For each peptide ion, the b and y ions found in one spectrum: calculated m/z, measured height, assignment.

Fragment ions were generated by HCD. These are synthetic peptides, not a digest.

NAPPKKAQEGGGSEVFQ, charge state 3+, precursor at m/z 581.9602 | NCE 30
- 147.076 ... 100 <y1>
- 294.145 ... 51 <y2>
- 676.334 ... 42 <b14^2+>
- 731.370 ... 23 <y14^2+>
- 725.868 ... 22 <b15^2+>
- 779.897 ... 20 <y15^2+>
- 815.415 ... 20 <y16^2+>
- 186.087 ... 16 <b2>
- 283.140 ... 14 <b3>
- 380.193 ... 8 <b4>
- 799.402 ... 7 <b16^2+>
- 611.812 ... 4 <b13^2+>

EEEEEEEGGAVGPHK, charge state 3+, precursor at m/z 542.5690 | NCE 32
- 438.246 ... 100 <y4>
- 722.394 ... 92 <y8>
- 259.092 ... 91 <b2>
- 361.701 ... 34 <y8^2+>
- 851.437 ... 33 <y9>
- 665.373 ... 30 <y7>
- 147.113 ... 29 <y1>
- 555.265 ... 24 <y11^2+>
- 381.224 ... 23 <y3>
- 388.135 ... 22 <b3>
- 490.743 ... 20 <y10^2+>
- 619.786 ... 19 <y12^2+>
- 684.307 ... 16 <y13^2+>
- 426.222 ... 15 <y9^2+>
- 980.480 ... 13 <y10>
- 269.161 ... 13 <y5^2+>
- 284.172 ... 12 <y2>
- 333.190 ... 9 <y7^2+>
- 304.679 ... 9 <y6^2+>
- 608.352 ... 8 <y6>
- 517.178 ... 8 <b4>
- 219.627 ... 7 <y4^2+>
- 1109.522 ... 7 <y11>
- 646.220 ... 7 <b5>

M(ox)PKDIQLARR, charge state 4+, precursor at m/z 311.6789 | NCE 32
- 175.119 ... 100 <y1>
- 258.174 ... 71 <y4^2+>
- 322.204 ... 52 <y5^2+>
- 378.746 ... 42 <y6^2+>
- 436.259 ... 31 <y7^2+>
- 500.307 ... 18 <y8^2+>
- 201.632 ... 12 <y3^2+>
- 515.341 ... 8 <y4>
- 402.257 ... 7 <y3>
- 166.114 ... 6 <y2^2+>
- 488.217 ... 5 <b4>
- 331.220 ... 4 <y2>

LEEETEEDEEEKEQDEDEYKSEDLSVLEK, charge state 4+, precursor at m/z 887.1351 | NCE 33
- 243.134 ... 100 <b2>
- 1019.526 ... 39 <y9>
- 389.239 ... 32 <y3>
- 276.155 ... 28 <y2>
- 147.113 ... 24 <y1>
- 372.177 ... 16 <b3>
- 688.424 ... 16 <y6>
- 1015.774 ... 13 <y25^3+>
- 1147.620 ... 13 <y10>
- 574.314 ... 11 <y10^2+>
- 1101.802 ... 11 <y27^3+>
- 842.402 ... 10 <y14^2+>
- 575.340 ... 10 <y5>
- 939.077 ... 10 <y23^3+>
- 932.494 ... 9 <y8>
- 1028.466 ... 9 <y17^2+>
- 655.846 ... 9 <y11^2+>
- 803.451 ... 8 <y7>
- 1092.513 ... 8 <y18^2+>
- 488.308 ... 7 <y4>
- 982.091 ... 6 <y24^3+>
- 896.063 ... 6 <y22^3+>
- 720.367 ... 6 <y12^2+>
- 899.915 ... 6 <y15^2+>
- 1343.590 ... 6 <y22^2+>
- 1310.684 ... 5 <y11>
- 501.219 ... 5 <b4>
- 1157.034 ... 5 <y19^2+>
- 1286.077 ... 5 <y21^2+>
- 777.880 ... 5 <y13^2+>
- 1221.556 ... 5 <y20^2+>
- 1408.112 ... 5 <y23^2+>
- 874.355 ... 4 <b14^2+>
- 1144.816 ... 3 <y28^3+>
- 1439.726 ... 3 <y12>
- 963.944 ... 2 <y16^2+>
- 728.678 ... 2 <y18^3+>
- 1090.795 ... 2 <b27^3+>
- 857.720 ... 2 <y21^3+>
- 860.352 ... 2 <b7>
- 1683.796 ... 2 <y14>
- 814.706 ... 2 <y20^3+>

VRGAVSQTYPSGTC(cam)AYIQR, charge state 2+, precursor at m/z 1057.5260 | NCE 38
- 1152.547 ... 100 <y10>
- 962.505 ... 85 <b9>
- 175.119 ... 82 <y1>
- 1416.658 ... 32 <y12>
- 1315.610 ... 32 <y11>
- 698.394 ... 20 <b7>
- 799.442 ... 19 <b8>
- 256.177 ... 16 <b2>
- 303.178 ... 11 <y2>
- 1055.494 ... 10 <y9>
- 416.262 ... 10 <y3>
- 1631.748 ... 9 <y14>
- 810.393 ... 8 <y6>
- 1544.716 ... 8 <y13>
- 570.336 ... 8 <b6>
- 384.235 ... 8 <b4>
- 968.462 ... 8 <y8>
- 483.304 ... 7 <b5>

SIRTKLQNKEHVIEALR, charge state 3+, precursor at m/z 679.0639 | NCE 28
- 601.367 ... 100 <y5>
- 837.494 ... 92 <y7>
- 700.435 ... 86 <y6>
- 717.912 ... 84 <b12^2+>
- 668.378 ... 77 <b11^2+>
- 535.327 ... 66 <b9^2+>
- 599.849 ... 65 <b10^2+>
- 419.251 ... 62 <y7^2+>
- 966.537 ... 58 <y8>
- 668.870 ... 40 <y11^2+>
- 175.119 ... 33 <y1>
- 1198.690 ... 25 <b10>
- 488.283 ... 22 <y4>
- 774.454 ... 21 <b13^2+>
- 359.240 ... 21 <y3>
- 1069.648 ... 19 <b9>
- 838.976 ... 18 <b14^2+>
- 931.036 ... 17 <b16^2+>
- 941.553 ... 16 <b8>
- 604.841 ... 14 <y10^2+>
- 483.772 ... 14 <y8^2+>
- 827.510 ... 14 <b7>
- 547.819 ... 13 <y9^2+>
- 874.494 ... 13 <b15^2+>
- 839.984 ... 12 <y14^2+>
- 586.367 ... 11 <b5>
- 1094.632 ... 11 <y9>
- 699.451 ... 11 <b6>
- 357.224 ... 9 <b3>
- 725.412 ... 7 <y12^2+>
- 918.034 ... 5 <y15^2+>
- 1208.675 ... 4 <y10>